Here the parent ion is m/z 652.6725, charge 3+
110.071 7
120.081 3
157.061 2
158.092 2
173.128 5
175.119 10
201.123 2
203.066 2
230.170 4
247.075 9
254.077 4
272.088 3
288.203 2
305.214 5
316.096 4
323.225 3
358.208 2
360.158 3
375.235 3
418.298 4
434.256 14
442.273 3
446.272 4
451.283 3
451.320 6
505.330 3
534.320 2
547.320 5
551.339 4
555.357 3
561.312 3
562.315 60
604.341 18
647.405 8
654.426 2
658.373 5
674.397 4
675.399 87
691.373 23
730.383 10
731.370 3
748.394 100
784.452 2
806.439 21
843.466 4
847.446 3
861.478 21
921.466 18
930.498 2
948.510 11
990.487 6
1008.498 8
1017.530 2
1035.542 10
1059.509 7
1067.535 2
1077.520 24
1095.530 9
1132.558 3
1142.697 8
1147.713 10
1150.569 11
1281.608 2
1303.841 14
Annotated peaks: y1 = 175.119, y2 = 288.203, y3 = 375.235, y4 = 446.272, y5 = 547.320, y6 = 604.341, y7 = 691.373, y8 = 748.394, y9 = 861.478, y10 = 948.510, y11 = 1035.542, y12 = 1150.569, y13 = 1281.608, b1 = 434.256, b2 = 562.315, b3 = 675.399, b4 = 806.439, b5 = 921.466, b6 = 1008.498, b7 = 1095.530, y1-NH3 = 158.092, y3-NH3 = 358.208, y8-H2O = 730.383, y8-NH3 = 731.370, y9-H2O = 843.466, y10-H2O = 930.498, y11-H2O = 1017.530, y12-H2O = 1132.558, b3-NH3 = 658.373, b6-H2O = 990.487, b7-H2O = 1077.520, a2 = 534.320, a3 = 647.405, a7 = 1067.535, int. SL-CO = 173.128, int. SL = 201.123, int. N(deam)S = 203.066, int. MN(deam) = 247.075, int. LMN(deam) = 360.158, intact tag = 305.214
Possible peptides:
  (tmtpro)-EQLMN(deam)SSLGSGTASLR: 99%
Elemental formula: C74[13C]7H139N21[15N]2O30S; Monoisotopic mass: 1954.9954 Da; Precursor neutral mass: 1954.996 Da; Stretches of unproven order: none

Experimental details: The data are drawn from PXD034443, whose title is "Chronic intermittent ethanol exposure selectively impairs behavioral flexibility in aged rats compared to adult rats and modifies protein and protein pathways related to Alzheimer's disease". The sample was prepared from Rattus norvegicus. Experimental condition: material: hippocampus; time: young adult (8 weeks old at start); tmt mix: ethanol gavage and water gavage rats; fraction: 20. Digestion of the proteins employed trypsin. The instrument was Q Exactive HF.